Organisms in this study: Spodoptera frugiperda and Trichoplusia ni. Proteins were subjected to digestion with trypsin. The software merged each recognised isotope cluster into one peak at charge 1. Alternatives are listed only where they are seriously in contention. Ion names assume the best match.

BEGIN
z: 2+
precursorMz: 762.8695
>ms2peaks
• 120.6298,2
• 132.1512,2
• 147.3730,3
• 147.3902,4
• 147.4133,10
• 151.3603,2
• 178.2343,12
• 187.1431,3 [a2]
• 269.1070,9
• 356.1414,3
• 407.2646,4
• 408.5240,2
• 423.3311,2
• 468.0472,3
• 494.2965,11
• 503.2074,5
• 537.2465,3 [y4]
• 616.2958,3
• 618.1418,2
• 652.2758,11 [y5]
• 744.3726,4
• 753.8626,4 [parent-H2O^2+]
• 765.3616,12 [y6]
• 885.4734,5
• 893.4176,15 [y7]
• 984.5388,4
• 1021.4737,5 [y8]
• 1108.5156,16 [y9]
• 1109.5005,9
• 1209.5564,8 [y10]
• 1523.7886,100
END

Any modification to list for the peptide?
Yes. Modification(s): carbamidomethylation on C11.

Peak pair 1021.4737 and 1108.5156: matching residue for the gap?
It works out to 87.0419, which fits serine (S) (residue mass 87.0320).

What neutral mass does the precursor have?
In daltons, 1523.724, from (m/z − 1.00728) × 2.

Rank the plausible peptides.
  LTTTSQQLDTC(+57.02)TR | 99%

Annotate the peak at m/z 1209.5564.
You are looking at y10 at m/z 1209.5564, which corresponds to the last 10 residues (TSQQLDTCTR), charge 1+.

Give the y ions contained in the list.
y4, y5, y6, y7, y8, y9 and y10.

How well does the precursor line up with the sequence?
Calc. m/z 762.8698, error -0.3 ppm.

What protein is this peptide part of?
Coiled-coil domain-containing protein 186 (LOC113492347, A0A7E5VBF5, Trichoplusia ni), residues 542 to 554.